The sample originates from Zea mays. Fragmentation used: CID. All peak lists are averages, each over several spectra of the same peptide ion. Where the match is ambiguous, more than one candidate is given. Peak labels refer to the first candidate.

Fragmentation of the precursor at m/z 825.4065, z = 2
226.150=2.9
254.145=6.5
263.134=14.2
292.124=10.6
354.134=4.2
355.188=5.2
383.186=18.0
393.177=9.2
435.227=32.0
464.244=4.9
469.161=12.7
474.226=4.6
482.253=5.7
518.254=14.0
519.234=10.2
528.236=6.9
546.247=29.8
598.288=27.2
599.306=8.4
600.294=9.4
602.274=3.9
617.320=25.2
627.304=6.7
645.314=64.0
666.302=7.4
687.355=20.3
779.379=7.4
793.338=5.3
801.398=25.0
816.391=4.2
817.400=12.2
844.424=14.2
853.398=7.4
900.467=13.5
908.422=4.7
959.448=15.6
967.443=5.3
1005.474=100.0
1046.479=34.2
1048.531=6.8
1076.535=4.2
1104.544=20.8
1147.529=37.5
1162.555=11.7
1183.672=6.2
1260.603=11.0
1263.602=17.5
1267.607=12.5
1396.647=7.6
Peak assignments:
519.234: y4
666.302: y5
779.379: y6
908.422: y7
1005.474: y8
1104.544: y9
1267.607: y10
1396.647: y11
254.145: b3
383.186: b4
546.247: b5
645.314: b6
528.236: b5-H2O
627.304: b6-H2O
853.398: b8-H2O
226.150: a3
355.188: a4
518.254: a5
617.320: a6
816.391: prec-H2O++
263.134: int YV
602.274: int PELFD
Peptide candidates:
  GPVEYVPELFDEQK (prob. 99%)
Modifications: none
Chemical formula: C76H112N16O25
Calculated monoisotopic mass: 1648.7985 Da